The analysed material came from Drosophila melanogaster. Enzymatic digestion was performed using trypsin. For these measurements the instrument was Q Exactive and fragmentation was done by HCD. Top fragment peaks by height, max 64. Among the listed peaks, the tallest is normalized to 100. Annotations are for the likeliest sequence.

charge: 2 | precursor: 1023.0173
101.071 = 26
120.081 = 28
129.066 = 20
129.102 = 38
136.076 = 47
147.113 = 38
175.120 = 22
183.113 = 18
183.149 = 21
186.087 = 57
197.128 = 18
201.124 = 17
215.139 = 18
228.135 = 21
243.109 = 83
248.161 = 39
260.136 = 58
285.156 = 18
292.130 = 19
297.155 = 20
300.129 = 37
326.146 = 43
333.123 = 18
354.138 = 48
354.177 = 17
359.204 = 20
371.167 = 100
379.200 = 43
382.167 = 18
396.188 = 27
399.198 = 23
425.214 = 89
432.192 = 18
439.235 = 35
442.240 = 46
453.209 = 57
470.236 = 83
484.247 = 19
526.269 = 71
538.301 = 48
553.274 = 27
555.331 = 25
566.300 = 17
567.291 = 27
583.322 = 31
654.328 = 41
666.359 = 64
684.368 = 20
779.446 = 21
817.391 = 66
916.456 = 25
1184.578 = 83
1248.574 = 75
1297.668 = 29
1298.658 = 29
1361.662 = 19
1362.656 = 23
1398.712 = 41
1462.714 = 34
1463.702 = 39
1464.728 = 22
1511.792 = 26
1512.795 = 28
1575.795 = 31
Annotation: 101.071 a2, 120.081 imm F, 129.066 b2, 129.102 y1-H2O, 136.076 imm Y, 147.113 y1, 186.087 b3, 197.128 int. LT-H2O, 215.139 int. LT, 228.135 int. QV, 243.109 b4, 248.161 y2, 285.156 int. GQV, 292.130 int. YQ, 300.129 int. GGGQ, 333.123 int. GQM(ox), 354.138 b5-NH3, 371.167 b5, 379.200 y3, 432.192 int. GQM(ox)V, 442.240 a6, 453.209 b6-NH3, 470.236 b6, 526.269 y4, 583.322 b7, 654.328 y5, 666.359 b8-H2O, 684.368 b8, 779.446 b9-H2O, 817.391 y6, 916.456 y7, 1184.578 y10-CH4SO, 1248.574 y10, 1297.668 y11-CH4SO, 1361.662 y11, 1362.656 y11 iso1, 1398.712 y12-CH4SO, 1462.714 y12, 1511.792 y13-CH4SO, 1512.795 y13-CH4SO iso1, 1575.795 y13
Shortlist: {"AGGGQVLTIGQM(ox)VYQFMTK": "very high"}
Modified residues: oxidation on M12
Share of listed intensity explained: 71%
Backbone bonds with an ion: 15 of 18
Observed mass: 2044.020 Da
Order not shown by the fragments: A1-G2, G10-M12